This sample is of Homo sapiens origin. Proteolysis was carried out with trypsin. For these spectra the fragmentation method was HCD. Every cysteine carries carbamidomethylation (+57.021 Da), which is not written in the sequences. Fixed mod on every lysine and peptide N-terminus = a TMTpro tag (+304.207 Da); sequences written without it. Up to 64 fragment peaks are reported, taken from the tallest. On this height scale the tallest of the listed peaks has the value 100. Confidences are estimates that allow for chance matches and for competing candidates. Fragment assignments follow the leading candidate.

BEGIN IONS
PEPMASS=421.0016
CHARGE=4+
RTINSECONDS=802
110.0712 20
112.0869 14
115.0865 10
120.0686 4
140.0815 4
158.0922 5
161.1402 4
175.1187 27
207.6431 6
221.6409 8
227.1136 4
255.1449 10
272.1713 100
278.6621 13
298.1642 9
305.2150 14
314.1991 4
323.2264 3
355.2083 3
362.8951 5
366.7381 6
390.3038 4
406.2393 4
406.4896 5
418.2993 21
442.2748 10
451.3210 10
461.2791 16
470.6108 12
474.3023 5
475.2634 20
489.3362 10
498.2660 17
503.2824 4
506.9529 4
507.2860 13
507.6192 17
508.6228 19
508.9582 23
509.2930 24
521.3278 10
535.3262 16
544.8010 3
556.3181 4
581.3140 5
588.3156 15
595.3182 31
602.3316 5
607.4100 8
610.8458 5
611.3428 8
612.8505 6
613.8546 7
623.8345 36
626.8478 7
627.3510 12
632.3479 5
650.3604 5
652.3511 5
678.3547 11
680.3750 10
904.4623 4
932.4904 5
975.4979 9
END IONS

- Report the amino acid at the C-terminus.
  R (arginine).

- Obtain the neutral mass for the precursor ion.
  1679.977 Da [(m/z − 1.00728) × 4].

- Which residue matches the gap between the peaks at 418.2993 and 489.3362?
  A gap of 71.0369 fits alanine (A), residue mass 71.0371.

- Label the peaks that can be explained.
  Imm-R-NH3 112.09
y1-NH3 158.09
y1 175.12
y2-NH3 255.14
y2 272.17
y5 2+ 298.16
whole tag 305.22
internal-RPT 355.21
b7 3+ 362.90
b4 2+ 366.74
a1 390.30
b1 418.30
b10 3+ 470.61
y8 2+ 475.26
b2 489.34
y4 498.27
b7-NH3 2+ 535.33
y9-NH3 2+ 544.80
y10-NH3 2+ 588.32
y5 595.32
y11-NH3 2+ 623.83
y11 2+ 632.35
internal-PTRPPE 678.35
y8-NH3 932.49

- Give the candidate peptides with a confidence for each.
  1) LASRPTRPPEPR (very strong)

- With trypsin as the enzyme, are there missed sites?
  No missed sites.